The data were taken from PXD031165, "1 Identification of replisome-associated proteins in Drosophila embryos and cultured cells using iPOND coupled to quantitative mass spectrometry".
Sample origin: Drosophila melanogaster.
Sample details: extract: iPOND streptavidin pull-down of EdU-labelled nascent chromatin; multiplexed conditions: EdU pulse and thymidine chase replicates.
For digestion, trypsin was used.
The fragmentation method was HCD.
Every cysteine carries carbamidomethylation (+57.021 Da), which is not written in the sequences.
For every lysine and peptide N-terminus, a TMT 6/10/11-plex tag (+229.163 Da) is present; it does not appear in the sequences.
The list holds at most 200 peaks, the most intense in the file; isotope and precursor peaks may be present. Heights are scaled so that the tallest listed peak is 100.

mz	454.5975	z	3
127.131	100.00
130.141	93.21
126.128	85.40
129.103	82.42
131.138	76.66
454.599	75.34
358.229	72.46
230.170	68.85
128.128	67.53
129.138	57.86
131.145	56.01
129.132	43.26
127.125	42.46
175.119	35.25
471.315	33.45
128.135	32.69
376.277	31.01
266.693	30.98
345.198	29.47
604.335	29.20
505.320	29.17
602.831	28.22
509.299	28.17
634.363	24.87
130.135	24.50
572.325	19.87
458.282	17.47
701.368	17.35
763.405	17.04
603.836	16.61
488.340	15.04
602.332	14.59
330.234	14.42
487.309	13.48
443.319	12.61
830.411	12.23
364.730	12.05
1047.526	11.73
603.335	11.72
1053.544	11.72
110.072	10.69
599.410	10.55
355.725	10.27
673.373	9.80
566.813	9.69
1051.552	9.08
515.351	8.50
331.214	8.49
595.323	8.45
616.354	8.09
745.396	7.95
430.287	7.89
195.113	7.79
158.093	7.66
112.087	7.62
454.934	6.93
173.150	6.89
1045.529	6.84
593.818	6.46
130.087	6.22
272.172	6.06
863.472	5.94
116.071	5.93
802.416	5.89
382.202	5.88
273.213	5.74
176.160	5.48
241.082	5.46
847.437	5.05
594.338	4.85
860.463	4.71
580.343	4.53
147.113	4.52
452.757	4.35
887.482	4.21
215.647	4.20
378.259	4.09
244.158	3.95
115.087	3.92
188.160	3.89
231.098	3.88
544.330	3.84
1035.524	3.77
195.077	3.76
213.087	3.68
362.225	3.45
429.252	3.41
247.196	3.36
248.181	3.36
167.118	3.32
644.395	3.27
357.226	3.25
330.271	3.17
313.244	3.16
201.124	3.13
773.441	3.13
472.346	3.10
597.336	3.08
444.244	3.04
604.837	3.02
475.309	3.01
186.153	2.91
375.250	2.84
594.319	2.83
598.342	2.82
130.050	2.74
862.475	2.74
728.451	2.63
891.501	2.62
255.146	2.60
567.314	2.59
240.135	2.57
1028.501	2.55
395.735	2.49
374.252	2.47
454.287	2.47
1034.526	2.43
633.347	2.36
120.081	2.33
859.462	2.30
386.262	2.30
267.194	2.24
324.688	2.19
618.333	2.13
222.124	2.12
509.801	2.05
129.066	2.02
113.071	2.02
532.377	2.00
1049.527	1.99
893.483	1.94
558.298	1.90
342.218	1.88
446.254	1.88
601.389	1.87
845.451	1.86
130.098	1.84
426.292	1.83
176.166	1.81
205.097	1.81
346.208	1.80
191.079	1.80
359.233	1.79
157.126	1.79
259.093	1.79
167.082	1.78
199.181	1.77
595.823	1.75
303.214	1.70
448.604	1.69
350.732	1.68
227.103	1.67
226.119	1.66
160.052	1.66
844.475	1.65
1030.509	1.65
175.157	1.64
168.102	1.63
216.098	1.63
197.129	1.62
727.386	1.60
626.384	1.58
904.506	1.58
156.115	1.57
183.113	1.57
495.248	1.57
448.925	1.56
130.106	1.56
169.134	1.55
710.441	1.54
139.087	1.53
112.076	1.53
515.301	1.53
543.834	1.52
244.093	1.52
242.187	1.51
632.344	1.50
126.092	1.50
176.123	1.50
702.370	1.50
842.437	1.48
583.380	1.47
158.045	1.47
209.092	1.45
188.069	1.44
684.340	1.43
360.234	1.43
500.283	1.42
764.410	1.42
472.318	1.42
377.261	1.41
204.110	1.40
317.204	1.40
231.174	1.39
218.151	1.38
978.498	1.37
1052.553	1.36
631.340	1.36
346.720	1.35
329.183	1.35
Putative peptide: DINEEKR
Confidence: firm
Runners-up: none
Molecular formula: C52[13C]8H102N14[15N]2O19 | Error: -0.7 ppm | Share of listed intensity explained: 56% | Backbone bonds with an ion: 6 of 6 | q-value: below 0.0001 | Species: Drosophila melanogaster
Fragment assignments: immonium R-NH3 112.087, reporter ion 126.128, reporter ion 127.125, reporter ion 127.131, reporter ion 128.128, reporter ion 128.135, reporter ion 129.132, reporter ion 129.138, reporter ion 130.135, reporter ion 130.141, reporter ion 131.138, reporter ion 131.145, y1-NH3 158.093, y1 175.119, y1+i 176.123, tag ion 230.170, tag ion+i 231.174, y2²⁺ 266.693, y2²⁺+i 267.194, a1 317.204, y3²⁺ 331.214, b1 345.198, y4²⁺ 395.735, a2 430.287, y5-NH3²⁺ 444.244, p-NH3³⁺ 448.925, y5²⁺ 452.757, p³⁺ 454.599, p³⁺+i 454.934, b2 458.282, y6²⁺ 509.299, y6²⁺+i 509.801, y2-NH3 515.351, y2 532.377, a3 544.330, b3 572.325, b6²⁺ 594.338, EEK-H2O internal 598.342, EEK internal 616.354, y3-NH3 644.395, a4 673.373, b4-NH3 684.340, b4 701.368, b4+i 702.370, y4-NH3 773.441, a5 802.416, b5 830.411, y5-NH3 887.482, y5 904.506